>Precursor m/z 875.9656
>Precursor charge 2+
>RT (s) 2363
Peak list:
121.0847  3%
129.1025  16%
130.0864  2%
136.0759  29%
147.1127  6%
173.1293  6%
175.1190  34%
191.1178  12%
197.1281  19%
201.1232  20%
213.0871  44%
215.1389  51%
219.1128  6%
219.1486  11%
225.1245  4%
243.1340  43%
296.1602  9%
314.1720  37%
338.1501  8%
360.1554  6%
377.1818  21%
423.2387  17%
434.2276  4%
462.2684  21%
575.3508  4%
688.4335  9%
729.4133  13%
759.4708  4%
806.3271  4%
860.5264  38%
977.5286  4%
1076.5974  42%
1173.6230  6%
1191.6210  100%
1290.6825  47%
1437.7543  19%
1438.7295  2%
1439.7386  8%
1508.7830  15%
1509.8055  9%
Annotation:
175.1190	y1
462.2684	y4
575.3508	y5
688.4335	y6
759.4708	y7
860.5264	y8
1076.5974	y10
1191.6210	y11
1290.6825	y12
1437.7543	y13
1508.7830	y14
243.1340	b2
314.1720	b3
1173.6230	y11-H2O
225.1245	b2-H2O
296.1602	b3-H2O
215.1389	a2
173.1293	int LS-CO
191.1178	int AF-CO
201.1232	int LS
219.1128	int AF
Possible sequences:
1. ELAFVDTDTALLSISR - 99%
Error: +1.0 ppm | Matched intensity: 70% | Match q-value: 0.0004 | Species: Leishmania mexicana | Precursor neutral mass: 1749.917 Da | Order taken from the database: E1-L2, T7-D8, S13-S15

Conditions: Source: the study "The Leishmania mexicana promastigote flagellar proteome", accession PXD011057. In terms of species, the sample is from Leishmania mexicana MHOM/GT/2001/U1103. Experimental condition: run type: fraction series; time: promastigote stage; material: deflagellated cell bodies; extract: detergent-soluble (1% octylglucoside supernatant); fraction: gel slice 3. Proteins were digested with trypsin. Mass spectrometer: Q Exactive.